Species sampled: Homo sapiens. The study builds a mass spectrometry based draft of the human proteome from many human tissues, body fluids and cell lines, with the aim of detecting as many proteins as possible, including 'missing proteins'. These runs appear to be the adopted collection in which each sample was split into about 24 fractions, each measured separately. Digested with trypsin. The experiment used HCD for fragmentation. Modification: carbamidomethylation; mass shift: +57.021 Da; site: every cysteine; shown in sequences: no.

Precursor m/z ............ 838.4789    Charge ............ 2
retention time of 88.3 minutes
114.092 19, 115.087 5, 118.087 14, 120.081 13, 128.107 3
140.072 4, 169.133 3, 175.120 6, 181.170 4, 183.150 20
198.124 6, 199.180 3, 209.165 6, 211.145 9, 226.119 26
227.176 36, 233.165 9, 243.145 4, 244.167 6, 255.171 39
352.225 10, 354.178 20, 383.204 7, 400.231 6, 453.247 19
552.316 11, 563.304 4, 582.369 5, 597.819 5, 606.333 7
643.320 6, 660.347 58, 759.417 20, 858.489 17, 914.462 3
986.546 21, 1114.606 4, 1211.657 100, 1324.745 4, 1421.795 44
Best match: [Acetyl]-VLPIPQQVVPYPQR - 99%
Elemental formula: C79H126N20O20
Mass error: -1.5 ppm
Intensity explained: 86%
Backbone bonds with an ion: 10 of 13
Organism: Homo sapiens
Fragment assignments: 114.092 [a1]; 175.120 [y1]; 183.150 [LP-CO internal]; 198.124 [PQ-CO internal]; 211.145 [LP internal]; 226.119 [PQ internal]; 227.176 [a2]; 255.171 [b2]; 352.225 [b3]; 354.178 [PQQ internal]; 383.204 [y3-NH3]; 400.231 [y3]; 453.247 [PQQV internal]; 552.316 [PQQVV internal]; 597.819 [y10-NH3 2+]; 606.333 [y10 2+]; 643.320 [y5-NH3]; 660.347 [y5]; 759.417 [y6]; 858.489 [y7]; 986.546 [y8]; 1114.606 [y9]; 1211.657 [y10]; 1324.745 [y11]; 1421.795 [y12]